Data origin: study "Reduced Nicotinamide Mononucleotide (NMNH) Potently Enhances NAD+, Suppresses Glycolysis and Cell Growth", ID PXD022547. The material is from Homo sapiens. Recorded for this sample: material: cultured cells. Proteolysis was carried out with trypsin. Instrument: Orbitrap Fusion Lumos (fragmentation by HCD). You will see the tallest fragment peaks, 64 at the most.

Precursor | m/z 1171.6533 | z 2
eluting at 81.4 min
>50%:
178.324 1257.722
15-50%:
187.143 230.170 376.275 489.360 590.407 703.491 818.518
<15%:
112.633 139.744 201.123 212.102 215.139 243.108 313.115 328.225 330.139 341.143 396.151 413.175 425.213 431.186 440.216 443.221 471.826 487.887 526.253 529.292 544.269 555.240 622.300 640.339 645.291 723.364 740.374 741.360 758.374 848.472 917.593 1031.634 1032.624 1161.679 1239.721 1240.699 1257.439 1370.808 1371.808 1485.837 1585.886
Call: TILSNQTVDIPENVDITLK(+229.16)
Conf.: 99%
Modified residues: a TMT 6/10/11-plex tag on K19 | Chemical formula: C100[13C]4H177N24[15N]O35 | Calculated mass: 2341.2943 Da | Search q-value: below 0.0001 | Protein match: Large ribosomal subunit protein uL6 (RPL9, P32969) | Position in protein: 3-21 | Measured neutral mass: 2341.292 Da | Order not shown by the fragments: T1-I2, S4-V8, P11-E12
Marked peaks: y1 at 376.275, y2 at 489.360, y3 at 590.407, y4 at 703.491, y5 at 818.518, y6 at 917.593, y7 at 1031.634, y9 at 1257.722, y10 at 1370.808, y11 at 1485.837, b2 at 215.139, b3 at 328.225, y9-H2O at 1239.721, y9-NH3 at 1240.699, a2 at 187.143, int. LS at 201.123, int. NQ at 243.108, int. SNQ at 330.139, int. PEN at 341.143, int. SNQT at 431.186, int. PENV at 440.216, int. LSNQ at 443.221, int. PENVD at 555.240, whole tag at 230.170, y10 isotope at 1371.808